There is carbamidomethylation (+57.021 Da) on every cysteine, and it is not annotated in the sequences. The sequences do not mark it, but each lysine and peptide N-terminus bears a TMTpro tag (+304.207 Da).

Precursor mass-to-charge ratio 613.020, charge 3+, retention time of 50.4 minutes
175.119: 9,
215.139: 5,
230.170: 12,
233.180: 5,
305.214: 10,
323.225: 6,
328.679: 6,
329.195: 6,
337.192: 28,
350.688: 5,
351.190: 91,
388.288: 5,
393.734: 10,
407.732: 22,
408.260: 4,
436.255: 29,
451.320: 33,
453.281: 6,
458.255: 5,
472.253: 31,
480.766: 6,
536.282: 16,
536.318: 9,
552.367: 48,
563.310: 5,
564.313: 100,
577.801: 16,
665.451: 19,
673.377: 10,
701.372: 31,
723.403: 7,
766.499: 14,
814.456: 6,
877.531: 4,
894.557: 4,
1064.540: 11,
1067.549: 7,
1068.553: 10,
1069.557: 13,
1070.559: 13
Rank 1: MQHLEQTLTK
Chance of being right: 0.99
Modified residues: only the fixed ones
Monoisotopic mass: 1836.0424 Da
Matched intensity: 74%
Bond coverage: 9 of 9
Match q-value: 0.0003
Precursor neutral mass: 1836.038 Da
Order not shown by the fragments: none
Ion assignments: [(451.320, "y1+"), (552.367, "y2+"), (665.451, "y3+"), (766.499, "y4+"), (894.557, "y5+"), (436.255, "b1+"), (564.313, "b2+"), (701.372, "b3+"), (351.190, "b3++"), (814.456, "b4+"), (407.732, "b4++"), (472.253, "b5++"), (536.282, "b6++"), (877.531, "y5-NH3+"), (577.801, "b7-H2O++"), (408.260, "a1+"), (536.318, "a2+"), (673.377, "a3+"), (215.139, "TL internal"), (305.214, "tag ion")]

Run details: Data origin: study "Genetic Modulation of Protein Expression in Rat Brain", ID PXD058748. Organism: Rattus norvegicus. Conditions of this sample: material: whole brain. Protease: trypsin. Fragment spectra were generated by HCD and measured on Orbitrap Fusion.